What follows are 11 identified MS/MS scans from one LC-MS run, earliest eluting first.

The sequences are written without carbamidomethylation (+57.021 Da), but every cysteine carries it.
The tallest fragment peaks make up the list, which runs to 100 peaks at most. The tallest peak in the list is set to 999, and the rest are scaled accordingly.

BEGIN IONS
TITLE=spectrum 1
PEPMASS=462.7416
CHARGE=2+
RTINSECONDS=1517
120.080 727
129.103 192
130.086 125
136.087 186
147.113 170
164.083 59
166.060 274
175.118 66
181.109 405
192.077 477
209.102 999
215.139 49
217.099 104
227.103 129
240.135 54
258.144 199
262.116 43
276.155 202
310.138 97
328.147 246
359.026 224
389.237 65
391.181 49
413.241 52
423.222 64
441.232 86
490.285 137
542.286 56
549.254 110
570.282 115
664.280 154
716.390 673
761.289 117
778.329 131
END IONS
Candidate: AHPETLEK [confident]
Matched peaks: 129.103 (y1-H2O), 130.086 (y1-NH3), 147.113 (y1), 181.109 (a2), 209.102 (b2), 215.139 (internal TL), 227.103 (internal PE), 258.144 (y2-H2O), 276.155 (y2), 310.138 (internal PET-H2O), 328.147 (internal PET), 389.237 (y3), 441.232 (internal PETL), 490.285 (y4), 716.390 (y6)

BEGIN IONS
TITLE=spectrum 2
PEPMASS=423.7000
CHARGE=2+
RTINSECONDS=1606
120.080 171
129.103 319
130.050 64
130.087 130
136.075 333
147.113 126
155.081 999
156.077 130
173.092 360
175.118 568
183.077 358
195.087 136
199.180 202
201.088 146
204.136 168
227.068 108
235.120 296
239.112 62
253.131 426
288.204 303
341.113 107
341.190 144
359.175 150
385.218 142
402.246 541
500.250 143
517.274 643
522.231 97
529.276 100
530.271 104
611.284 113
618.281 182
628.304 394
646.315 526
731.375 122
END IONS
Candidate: EAEDNLR [confident]
Matched peaks: 173.092 (a2), 175.118 (y1), 183.077 (b2-H2O), 201.088 (b2), 288.204 (y2), 359.175 (y6^2), 385.218 (y3-NH3), 402.246 (y3), 500.250 (y4-NH3), 517.274 (y4), 628.304 (y5-H2O), 646.315 (y5)

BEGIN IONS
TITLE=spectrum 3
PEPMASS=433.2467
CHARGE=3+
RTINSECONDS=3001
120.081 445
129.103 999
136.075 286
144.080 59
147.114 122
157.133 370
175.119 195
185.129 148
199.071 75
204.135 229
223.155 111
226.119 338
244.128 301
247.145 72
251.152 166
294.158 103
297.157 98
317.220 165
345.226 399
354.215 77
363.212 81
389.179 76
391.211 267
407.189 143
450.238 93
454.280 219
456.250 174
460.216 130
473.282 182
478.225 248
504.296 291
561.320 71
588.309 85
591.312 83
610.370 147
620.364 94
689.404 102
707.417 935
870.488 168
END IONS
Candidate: LADKYPGVHIGK [confident]
Matched peaks: 129.103 (y1-H2O), 136.075 (imm Y), 147.114 (y1), 157.133 (a2), 185.129 (b2), 204.135 (y2), 294.158 (internal GVH), 317.220 (y3), 354.215 (y7^2), 391.211 (internal PGVH), 454.280 (y4), 504.296 (internal PGVHI), 561.320 (internal PGVHIG), 591.312 (b5), 610.370 (y6), 707.417 (y7), 870.488 (y8)

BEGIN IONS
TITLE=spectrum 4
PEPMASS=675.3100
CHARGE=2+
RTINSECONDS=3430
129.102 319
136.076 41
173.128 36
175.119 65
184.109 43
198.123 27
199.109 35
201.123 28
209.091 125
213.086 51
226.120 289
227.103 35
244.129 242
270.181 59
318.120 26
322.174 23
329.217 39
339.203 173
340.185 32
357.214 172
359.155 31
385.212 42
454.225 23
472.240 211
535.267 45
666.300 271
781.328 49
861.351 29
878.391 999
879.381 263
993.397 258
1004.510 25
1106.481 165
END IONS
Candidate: DKLDPDMSLCR [confident]
Matched peaks: 173.128 (internal SL-CO), 175.119 (y1), 201.123 (internal SL), 213.086 (internal DP), 226.120 (b2-H2O), 227.103 (b2-NH3), 244.129 (b2), 318.120 (y2-NH3), 329.217 (a3), 339.203 (b3-H2O), 340.185 (b3-NH3), 357.214 (b3), 454.225 (b4-H2O), 472.240 (b4), 535.267 (y4), 666.300 (y5), 781.328 (y6), 861.351 (y7-NH3), 878.391 (y7), 993.397 (y8), 1106.481 (y9)

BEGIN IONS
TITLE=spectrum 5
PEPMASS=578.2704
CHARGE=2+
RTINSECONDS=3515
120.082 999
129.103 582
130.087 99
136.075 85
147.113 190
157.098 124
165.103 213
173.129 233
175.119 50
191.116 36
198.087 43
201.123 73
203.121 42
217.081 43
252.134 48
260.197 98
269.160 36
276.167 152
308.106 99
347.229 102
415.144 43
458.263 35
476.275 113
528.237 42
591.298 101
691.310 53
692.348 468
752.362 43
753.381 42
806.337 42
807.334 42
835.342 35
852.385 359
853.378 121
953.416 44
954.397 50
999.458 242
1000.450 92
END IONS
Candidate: GVFCTDESIK [confident]
Matched peaks: 120.082 (imm F), 129.103 (a2), 130.087 (y1-NH3), 147.113 (y1), 157.098 (b2), 173.129 (internal SI-CO), 201.123 (internal SI), 217.081 (internal TD), 260.197 (y2), 276.167 (a3), 308.106 (internal FC), 347.229 (y3), 458.263 (y4-H2O), 476.275 (y4), 591.298 (y5), 692.348 (y6), 835.342 (y7-NH3), 852.385 (y7), 999.458 (y8)

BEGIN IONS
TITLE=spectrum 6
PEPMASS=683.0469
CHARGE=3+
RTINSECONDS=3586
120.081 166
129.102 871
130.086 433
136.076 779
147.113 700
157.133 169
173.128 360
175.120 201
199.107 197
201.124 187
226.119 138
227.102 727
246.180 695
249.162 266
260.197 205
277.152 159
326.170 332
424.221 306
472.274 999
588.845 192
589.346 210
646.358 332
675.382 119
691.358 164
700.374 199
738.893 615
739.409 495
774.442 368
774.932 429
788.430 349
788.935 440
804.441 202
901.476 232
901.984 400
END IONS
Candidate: RPLRPQVITDDGQVPEVK [fairly confident]
Matched peaks: 129.102 (y1-H2O), 130.086 (y1-NH3), 147.113 (y1), 175.120 (b3-H2O^2), 199.107 (internal PE-CO), 226.119 (internal PQ), 227.102 (internal PE), 246.180 (y2), 326.170 (internal VPE), 472.274 (y4), 588.845 (b10^2), 589.346 (b10^2 isotope), 646.358 (b11^2), 738.893 (b13^2), 788.430 (b14^2), 788.935 (b14^2 isotope), 901.476 (b16^2), 901.984 (b16^2 isotope)

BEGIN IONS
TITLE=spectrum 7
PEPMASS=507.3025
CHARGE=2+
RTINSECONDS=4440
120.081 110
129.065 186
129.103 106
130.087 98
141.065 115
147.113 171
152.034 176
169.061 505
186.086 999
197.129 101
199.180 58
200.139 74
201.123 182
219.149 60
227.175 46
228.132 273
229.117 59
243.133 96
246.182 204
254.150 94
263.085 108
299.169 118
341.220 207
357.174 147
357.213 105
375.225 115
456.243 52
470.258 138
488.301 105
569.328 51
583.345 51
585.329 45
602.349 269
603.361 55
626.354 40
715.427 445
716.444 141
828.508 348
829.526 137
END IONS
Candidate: GQILNLEVK [confident]
Matched peaks: 129.103 (y1-H2O), 130.087 (y1-NH3), 147.113 (y1), 169.061 (b2-NH3), 186.086 (b2), 199.180 (internal IL-CO), 200.139 (internal LN-CO), 201.123 (internal EV-CO), 227.175 (internal IL), 228.132 (internal LN), 229.117 (internal EV), 243.133 (internal LE), 246.182 (y2), 299.169 (b3), 341.220 (internal ILN), 357.174 (internal NLE), 357.213 (y3-H2O), 375.225 (y3), 456.243 (internal NLEV), 470.258 (internal LNLE), 488.301 (y4), 585.329 (y5-NH3), 602.349 (y5), 715.427 (y6), 828.508 (y7)

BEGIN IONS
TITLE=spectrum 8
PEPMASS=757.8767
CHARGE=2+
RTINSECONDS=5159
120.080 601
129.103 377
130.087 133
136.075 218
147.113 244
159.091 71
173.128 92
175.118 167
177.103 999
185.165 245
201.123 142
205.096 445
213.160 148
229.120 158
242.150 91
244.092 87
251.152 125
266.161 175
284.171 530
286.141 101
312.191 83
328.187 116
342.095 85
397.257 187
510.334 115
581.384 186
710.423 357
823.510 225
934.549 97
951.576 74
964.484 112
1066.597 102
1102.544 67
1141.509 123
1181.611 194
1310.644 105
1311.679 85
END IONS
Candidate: GFEDDQIEALLHK [confident]
Matched peaks: 120.080 (imm F), 129.103 (y1-H2O), 130.087 (y1-NH3), 147.113 (y1), 177.103 (a2), 205.096 (b2), 242.150 (internal QI), 244.092 (internal DQ), 251.152 (internal LH), 266.161 (y2-H2O), 284.171 (y2), 397.257 (y3), 510.334 (y4), 581.384 (y5), 710.423 (y6), 823.510 (y7), 934.549 (y8-NH3), 951.576 (y8), 1066.597 (y9), 1181.611 (y10), 1310.644 (y11)

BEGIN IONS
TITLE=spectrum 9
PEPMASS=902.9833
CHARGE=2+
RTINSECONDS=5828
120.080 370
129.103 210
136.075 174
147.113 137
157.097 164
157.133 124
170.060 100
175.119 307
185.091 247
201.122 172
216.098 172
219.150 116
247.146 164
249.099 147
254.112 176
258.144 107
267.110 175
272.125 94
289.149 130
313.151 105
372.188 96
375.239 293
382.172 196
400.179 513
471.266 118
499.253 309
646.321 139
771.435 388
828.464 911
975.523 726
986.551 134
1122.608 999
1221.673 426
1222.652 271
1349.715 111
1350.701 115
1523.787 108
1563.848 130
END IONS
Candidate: LAPSSQVFFGPALDTVR [confident]
Matched peaks: 120.080 (imm F), 157.097 (internal PS-CO), 157.133 (a2), 175.119 (y1), 185.091 (internal PS), 201.122 (internal TV), 216.098 (internal SQ), 219.150 (internal VF-CO), 247.146 (internal VF), 254.112 (internal PSS-H2O), 272.125 (internal PSS), 375.239 (y3), 499.253 (internal PSSQV), 646.321 (internal PSSQVF), 771.435 (y7), 828.464 (y8), 975.523 (y9), 1122.608 (y10), 1221.673 (y11), 1349.715 (y12), 1523.787 (y14)

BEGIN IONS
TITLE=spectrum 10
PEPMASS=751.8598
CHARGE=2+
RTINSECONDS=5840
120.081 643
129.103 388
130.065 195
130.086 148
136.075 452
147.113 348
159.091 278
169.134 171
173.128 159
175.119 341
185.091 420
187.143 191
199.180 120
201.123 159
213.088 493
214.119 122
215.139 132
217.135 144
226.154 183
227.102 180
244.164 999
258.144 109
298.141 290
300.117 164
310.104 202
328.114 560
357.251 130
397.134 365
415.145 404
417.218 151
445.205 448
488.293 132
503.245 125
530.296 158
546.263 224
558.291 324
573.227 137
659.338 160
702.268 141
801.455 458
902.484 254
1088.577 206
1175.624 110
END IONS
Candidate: DPDSWTPEAFIPK [confident]
Matched peaks: 120.081 (imm F), 129.103 (y1-H2O), 130.086 (y1-NH3), 147.113 (y1), 159.091 (imm W), 185.091 (a2), 213.088 (b2), 226.154 (y2-H2O), 227.102 (internal PE), 244.164 (y2), 298.141 (internal PEA), 300.117 (a3), 310.104 (b3-H2O), 328.114 (b3), 357.251 (y3), 397.134 (b4-H2O), 415.145 (b4), 445.205 (internal PEAF), 558.291 (internal PEAFI), 702.268 (b6), 801.455 (y7), 902.484 (y8), 1088.577 (y9), 1175.624 (y10)

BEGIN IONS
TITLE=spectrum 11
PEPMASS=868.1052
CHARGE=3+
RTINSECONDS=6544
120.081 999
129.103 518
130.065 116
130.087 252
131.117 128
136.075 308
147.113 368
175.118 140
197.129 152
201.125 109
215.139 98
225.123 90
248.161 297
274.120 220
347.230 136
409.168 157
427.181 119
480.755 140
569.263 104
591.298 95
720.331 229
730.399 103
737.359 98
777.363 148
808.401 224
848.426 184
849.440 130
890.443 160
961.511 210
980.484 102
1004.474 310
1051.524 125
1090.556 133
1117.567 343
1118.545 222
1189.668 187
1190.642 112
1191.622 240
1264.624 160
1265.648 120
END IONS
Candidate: [Gln->pyro-Glu]-QIDSVNHLNLFFTELKEEDVTK [confident]
Matched peaks: 120.081 (imm F), 129.103 (y1-H2O), 130.087 (y1-NH3), 147.113 (y1), 197.129 (a2), 201.125 (internal VT), 225.123 (b2), 248.161 (y2), 347.230 (y3), 409.168 (b4-H2O), 427.181 (b4), 591.298 (y5), 720.331 (y6), 777.363 (b7), 848.426 (y7), 890.443 (b8), 961.511 (y8), 1004.474 (b9), 1090.556 (y9), 1117.567 (b10), 1191.622 (y10), 1264.624 (b11)

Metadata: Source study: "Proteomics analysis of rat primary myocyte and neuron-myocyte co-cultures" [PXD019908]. Organism(s): Rattus norvegicus. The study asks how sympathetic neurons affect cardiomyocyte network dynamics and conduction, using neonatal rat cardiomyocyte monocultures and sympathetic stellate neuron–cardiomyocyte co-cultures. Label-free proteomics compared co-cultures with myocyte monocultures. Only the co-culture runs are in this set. Sample details: material: neonatal cardiomyocyte and sympathetic neuron co-culture cells; treatment: co-culture with sympathetic stellate neurons. Digestion enzyme: trypsin. The instrument used was Q Exactive.